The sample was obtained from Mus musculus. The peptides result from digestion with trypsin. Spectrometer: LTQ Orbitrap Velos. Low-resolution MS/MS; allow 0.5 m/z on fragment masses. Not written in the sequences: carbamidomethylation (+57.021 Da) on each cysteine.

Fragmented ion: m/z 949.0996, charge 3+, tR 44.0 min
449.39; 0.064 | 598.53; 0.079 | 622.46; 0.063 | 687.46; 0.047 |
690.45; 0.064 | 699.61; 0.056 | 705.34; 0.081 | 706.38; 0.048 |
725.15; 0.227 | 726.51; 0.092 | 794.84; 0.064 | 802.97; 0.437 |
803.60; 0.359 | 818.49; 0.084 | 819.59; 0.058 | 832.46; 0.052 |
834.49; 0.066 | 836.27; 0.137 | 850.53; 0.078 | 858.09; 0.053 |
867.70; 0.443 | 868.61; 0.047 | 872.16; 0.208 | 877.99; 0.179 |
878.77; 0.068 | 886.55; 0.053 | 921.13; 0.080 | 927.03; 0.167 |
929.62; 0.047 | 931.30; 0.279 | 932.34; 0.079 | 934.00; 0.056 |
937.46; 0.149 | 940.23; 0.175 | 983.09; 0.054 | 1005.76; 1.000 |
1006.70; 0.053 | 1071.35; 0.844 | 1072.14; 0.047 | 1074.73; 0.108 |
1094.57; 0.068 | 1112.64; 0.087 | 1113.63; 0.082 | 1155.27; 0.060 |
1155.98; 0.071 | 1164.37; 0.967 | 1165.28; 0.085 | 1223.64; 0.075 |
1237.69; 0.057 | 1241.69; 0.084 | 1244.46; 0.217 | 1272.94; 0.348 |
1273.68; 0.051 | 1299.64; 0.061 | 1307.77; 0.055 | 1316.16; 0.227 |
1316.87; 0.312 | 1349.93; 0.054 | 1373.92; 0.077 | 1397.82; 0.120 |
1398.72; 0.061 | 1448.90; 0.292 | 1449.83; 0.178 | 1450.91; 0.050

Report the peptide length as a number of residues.
A total of 22 residues.

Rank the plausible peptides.
VDSGCWMLYERPNYQGYQYFLR - 99%

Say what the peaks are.
1005.76 is y15 2+ | 1164.37 is y17 2+ | 1071.35 is y16 2+ | 867.70 is y13 2+ | 802.97 is y12 2+ | 1272.94 is y19 2+ | 1448.90 is y11 | 1316.16 is y20 2+ | 725.15 is y11 2+ | 1244.46 is y18 2+ | 1449.83 is y11 isotope | 940.23 is y14-H2O 2+ | 1397.82 is b11 | 1074.73 is y8 | 726.51 is y5 | 1112.64 is b9 | 818.49 is b7-H2O | 1241.69 is b10 | 705.34 is b6 | 598.53 is y4 | 1373.92 is y21 2+ | 1223.64 is b10-H2O | 1094.57 is b9-H2O | 690.45 is b11-H2O 2+ | 1398.72 is b11 isotope | 1155.27 is y17-H2O 2+ | 1237.69 is y9 | 699.61 is b11 2+ | 886.55 is b14 2+ | 706.38 is b6 isotope | 929.62 is y7-NH3 | 687.46 is b6-H2O

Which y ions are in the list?
y4, y5, y8, y9, y11, y12, y13, y15, y16, y17, y18, y19, y20 and y21.